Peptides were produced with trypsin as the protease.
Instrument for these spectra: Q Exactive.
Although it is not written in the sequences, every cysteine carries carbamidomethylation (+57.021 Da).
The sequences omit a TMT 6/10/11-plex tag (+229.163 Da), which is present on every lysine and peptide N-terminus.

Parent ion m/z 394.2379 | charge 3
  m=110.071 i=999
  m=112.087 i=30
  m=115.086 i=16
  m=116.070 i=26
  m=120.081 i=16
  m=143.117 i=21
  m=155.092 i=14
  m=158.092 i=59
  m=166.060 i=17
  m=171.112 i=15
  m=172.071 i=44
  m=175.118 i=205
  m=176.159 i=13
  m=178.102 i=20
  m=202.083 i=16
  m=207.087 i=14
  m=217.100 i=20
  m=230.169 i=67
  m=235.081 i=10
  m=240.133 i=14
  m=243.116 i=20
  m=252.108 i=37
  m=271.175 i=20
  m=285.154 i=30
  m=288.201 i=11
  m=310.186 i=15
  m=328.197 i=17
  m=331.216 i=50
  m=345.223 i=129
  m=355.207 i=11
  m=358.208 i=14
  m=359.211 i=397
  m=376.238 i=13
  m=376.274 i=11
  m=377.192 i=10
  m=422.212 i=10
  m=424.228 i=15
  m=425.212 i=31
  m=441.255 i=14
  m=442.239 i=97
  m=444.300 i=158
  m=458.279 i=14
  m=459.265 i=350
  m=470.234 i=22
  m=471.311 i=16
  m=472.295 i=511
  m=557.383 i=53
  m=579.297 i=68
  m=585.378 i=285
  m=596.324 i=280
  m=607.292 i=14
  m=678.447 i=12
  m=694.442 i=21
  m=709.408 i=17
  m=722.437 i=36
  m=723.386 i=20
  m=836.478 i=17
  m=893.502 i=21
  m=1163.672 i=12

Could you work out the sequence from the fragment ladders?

Since the precursor at m/z 394.2379 has charge 3+, its neutral mass is 1179.692 Da.

The y-ion series, read from the C-terminus, with a start of 19.018 (water plus a proton):
y1 175.118: +156.100 = R
y2 288.201: +113.083 = L/I
y3 345.223: +57.022 = G
y4 459.265: +114.042 = N
y5 596.324: +137.059 = H
y6 709.408: +113.084 = L/I
From the end of the y ladder to the whole peptide (MH+): 471.29 = tentatively E + L/I, after taking off the terminal +229.16, order unknown

In the b series, reading runs from the N-terminus and begins at a proton (1.007):
b1 359.211: +358.204 = E with the terminal +229.16
b2 472.295: +113.084 = L/I
b3 585.378: +113.083 = L/I
b4 722.437: +137.059 = H
b5 836.478: +114.041 = N
b6 893.502: +57.024 = G
Step from the final b ion to the whole peptide (MH+ - H2O): 269.19 = tentatively L/I + R, order unknown

The peptide that matches is EIIHNGIR, with a calculated mass of 1179.693 Da. The steps do not tell L from I, so the letters chosen there are not shown by the ladders.

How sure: firm
Fragment ions: 110.07 (imm H); 472.30 (b2); 359.21 (b1); 459.27 (y4); 585.38 (b3); 596.32 (y5); 175.12 (y1); 444.30 (a2); 345.22 (y3); 442.24 (y4-17); 579.30 (y5-17); 230.17 (cleaved tag); 158.09 (y1-17); 557.38 (a3); 331.22 (a1); 172.07 (int(NG)); 252.11 (int(HN)); 722.44 (b4); 112.09 (imm R-17); 285.15 (int(NGI)); 143.12 (int(GI-28)); 893.50 (b6); 694.44 (a4); 271.18 (y2-17); 836.48 (b5); 328.20 (y3-17); 709.41 (y6); 171.11 (int(GI)); 441.26 (y4-18); 288.20 (y2); 355.21 (y6(2+)); 422.21 (int(IHNG))